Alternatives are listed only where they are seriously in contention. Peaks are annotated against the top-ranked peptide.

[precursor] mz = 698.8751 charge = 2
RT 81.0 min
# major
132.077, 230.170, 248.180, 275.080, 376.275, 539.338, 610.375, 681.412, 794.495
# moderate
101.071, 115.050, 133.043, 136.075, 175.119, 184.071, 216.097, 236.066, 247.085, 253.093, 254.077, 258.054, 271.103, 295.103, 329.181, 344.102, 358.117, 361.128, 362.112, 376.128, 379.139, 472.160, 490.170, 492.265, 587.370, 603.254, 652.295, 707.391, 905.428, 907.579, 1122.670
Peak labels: 376.275 = y1 +K(+229.16), 539.338 = y2 +Y, 610.375 = y3 +A, 681.412 = y4 +A, 794.495 = y5 +I, 907.579 = y6 +L, 1122.670 = y8 +SQ, 275.080 = b2 +NC(+57.02), 362.112 = b3 +S, 490.170 = b4 +Q, 603.254 = b5 +L, 258.054 = b2-NH3, 344.102 = b3-H2O, 472.160 = b4-H2O, 247.085 = a2, 216.097 = internal-SQ, 329.181 = internal-SQL, 358.117 = internal-C(+57.02)SQ-H2O, 376.128 = internal-C(+57.02)SQ, 101.071 = imm Q, 133.043 = imm C(cam), 136.075 = imm Y, 230.170 = intact tag
Proposed sequence: NC(+57.02)SQLIAAYK(+229.16)
Match confidence: 0.99
Mods: carbamidomethylation on C2 and a TMT 6/10/11-plex tag on K10; Chemical formula: C58[13C]4H102N15[15N]O18S; Calculated monoisotopic mass: 1395.7383 Da; Precursor error: -1.9 ppm; Share of listed intensity explained: 74%; Bonds covered: 8 of 9; Protein: E3 ubiquitin-protein ligase HECTD1 (Hectd1, Q69ZR2); Position in protein: 1948-1957; Species: Mus musculus; Order taken from the database: N1-C2

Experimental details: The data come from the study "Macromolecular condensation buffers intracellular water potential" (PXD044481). Organism of origin: Mus musculus. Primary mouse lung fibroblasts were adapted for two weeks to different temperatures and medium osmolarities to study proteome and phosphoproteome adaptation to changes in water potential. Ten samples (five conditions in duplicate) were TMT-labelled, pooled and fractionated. The sample: material: primary lung fibroblasts; tmt channels: control, hypoosmotic, hyperosmotic, low temperature, high temperature (duplicates) mixed in one run. The peptides come from proteins digested with trypsin. The peptide ions were fragmented by HCD; the mass spectrometer was Q Exactive.